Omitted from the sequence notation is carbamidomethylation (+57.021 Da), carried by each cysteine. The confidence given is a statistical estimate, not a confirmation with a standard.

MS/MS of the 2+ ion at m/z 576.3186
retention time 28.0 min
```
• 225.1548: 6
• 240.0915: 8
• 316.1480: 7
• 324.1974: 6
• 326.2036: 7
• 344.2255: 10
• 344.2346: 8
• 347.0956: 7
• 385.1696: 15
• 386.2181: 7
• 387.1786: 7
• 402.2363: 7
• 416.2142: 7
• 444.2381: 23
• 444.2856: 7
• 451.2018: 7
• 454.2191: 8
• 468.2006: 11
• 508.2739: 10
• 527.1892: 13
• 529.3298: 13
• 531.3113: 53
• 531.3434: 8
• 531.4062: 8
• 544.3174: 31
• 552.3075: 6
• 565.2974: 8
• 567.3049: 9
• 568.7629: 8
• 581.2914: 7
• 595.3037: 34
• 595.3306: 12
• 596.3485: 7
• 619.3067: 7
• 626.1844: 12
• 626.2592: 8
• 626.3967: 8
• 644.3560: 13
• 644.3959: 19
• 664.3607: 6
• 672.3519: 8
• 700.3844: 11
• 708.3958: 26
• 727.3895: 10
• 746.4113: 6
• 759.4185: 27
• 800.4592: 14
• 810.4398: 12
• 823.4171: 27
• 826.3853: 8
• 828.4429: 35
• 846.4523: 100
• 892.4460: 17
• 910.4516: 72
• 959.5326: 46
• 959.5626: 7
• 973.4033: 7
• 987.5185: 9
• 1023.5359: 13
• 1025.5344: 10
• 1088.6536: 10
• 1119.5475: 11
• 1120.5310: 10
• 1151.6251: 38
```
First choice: KLSDISTM[+15.9949]LK
Estimated confidence: 99%
Modifications: oxidation on M8
Chemical formula: C49H90N12O17S
Intensity explained: 63%
Protein match: Apolipoprotein Eb (apoeb, A0A8D0A7W0)
Position in protein: 199-208
Order taken from the database: T7-M8, L9-K10
Fragment assignments: b2-NH3 = 225.1548, int(LSD) = 316.1480, b4 = 444.2381, y4 = 508.2739, y5-CH4SO = 531.3113, parent-CH4SO++ = 544.3174, parent-H2O++ = 567.3049, y5 = 595.3037, b6 = 644.3560, y6-CH4SO = 644.3959, y6 = 708.3958, b7-H2O = 727.3895, y7-CH4SO = 759.4185, y7 = 823.4171, b8-CH4SO = 828.4429, y8-CH4SO = 846.4523, b8 = 892.4460, y8 = 910.4516, y9-CH4SO = 959.5326, b9-H2O = 987.5185, y9 = 1023.5359, parent = 1151.6251

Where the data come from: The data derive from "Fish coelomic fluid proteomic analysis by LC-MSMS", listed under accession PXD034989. Protein digestion was performed with trypsin. Instrument of acquisition: timsTOF Pro.